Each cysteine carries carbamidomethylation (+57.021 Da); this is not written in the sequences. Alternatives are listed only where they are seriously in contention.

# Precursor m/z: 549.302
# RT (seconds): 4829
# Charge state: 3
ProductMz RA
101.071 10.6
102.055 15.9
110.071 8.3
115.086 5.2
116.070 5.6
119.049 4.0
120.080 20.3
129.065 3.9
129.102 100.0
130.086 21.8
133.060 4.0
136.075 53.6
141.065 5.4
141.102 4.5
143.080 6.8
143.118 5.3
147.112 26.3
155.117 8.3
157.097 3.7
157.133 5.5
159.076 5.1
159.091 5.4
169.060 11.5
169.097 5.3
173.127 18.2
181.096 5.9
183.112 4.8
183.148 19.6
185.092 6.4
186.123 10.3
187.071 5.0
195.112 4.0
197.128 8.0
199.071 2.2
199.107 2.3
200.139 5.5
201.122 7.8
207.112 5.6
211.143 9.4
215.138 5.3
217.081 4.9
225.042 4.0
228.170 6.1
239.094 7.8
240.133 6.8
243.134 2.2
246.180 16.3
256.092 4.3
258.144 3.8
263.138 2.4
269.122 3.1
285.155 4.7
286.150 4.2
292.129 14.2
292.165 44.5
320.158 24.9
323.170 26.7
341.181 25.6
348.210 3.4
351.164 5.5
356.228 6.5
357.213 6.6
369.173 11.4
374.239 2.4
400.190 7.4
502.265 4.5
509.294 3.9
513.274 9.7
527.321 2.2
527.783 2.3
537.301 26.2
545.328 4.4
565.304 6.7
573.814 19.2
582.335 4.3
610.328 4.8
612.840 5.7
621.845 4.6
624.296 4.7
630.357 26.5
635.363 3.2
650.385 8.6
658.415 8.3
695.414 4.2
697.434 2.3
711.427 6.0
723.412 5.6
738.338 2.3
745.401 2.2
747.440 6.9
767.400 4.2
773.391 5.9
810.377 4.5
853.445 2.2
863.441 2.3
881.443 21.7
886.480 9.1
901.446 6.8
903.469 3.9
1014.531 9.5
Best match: EGSIIERNPLYQVK - 0.99
Modifications: none; Chemical formula: C73H120N20O23; Matched intensity: 48%; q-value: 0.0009; Taxon: Bacillus subtilis; Stretches of unproven order: E1-G2, S3-I4, R7-N8
What each peak is:
y(1)-H2O	129.102
immonium Y	136.075
y(10)++	630.357
y(1)	147.112
y(4)	537.301
y(1)-NH3	130.086
b(8)-H2O	881.443
y(9)++	573.814
y(2)	246.180
a(1)	102.055
b(2)-H2O	169.060
b(4)-H2O	369.173
immonium Q	101.071
IERN internal	513.274
y(5)	650.385
ERN internal	400.190
y(6)	747.440
GSI-H2O internal	240.133
y(9)-NH3++	565.304
y(3)-NH3	357.213
y(3)-H2O	356.228
y(2)-H2O	228.170
a(2)	159.076
b(2)	187.071
y(10)-NH3++	621.845
PLYQ internal	502.265
b(3)-H2O	256.092
b(7)-H2O	767.400
y(8)++	509.294
GSI internal	258.144
y(3)	374.239

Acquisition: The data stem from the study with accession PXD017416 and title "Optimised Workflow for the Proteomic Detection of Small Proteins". Source species: Bacillus subtilis subsp. subtilis str. 168. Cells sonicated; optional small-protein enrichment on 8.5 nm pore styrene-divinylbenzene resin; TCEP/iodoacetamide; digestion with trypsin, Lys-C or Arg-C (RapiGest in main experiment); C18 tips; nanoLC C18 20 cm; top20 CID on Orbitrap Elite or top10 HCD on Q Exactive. Recorded for this sample: strain: 168 trp+; material: cells (intracellular proteins); extract: Lys-C digest; method: Q Exactive, HCD. Proteins were cut into peptides with trypsin. The fragmentation method was HCD.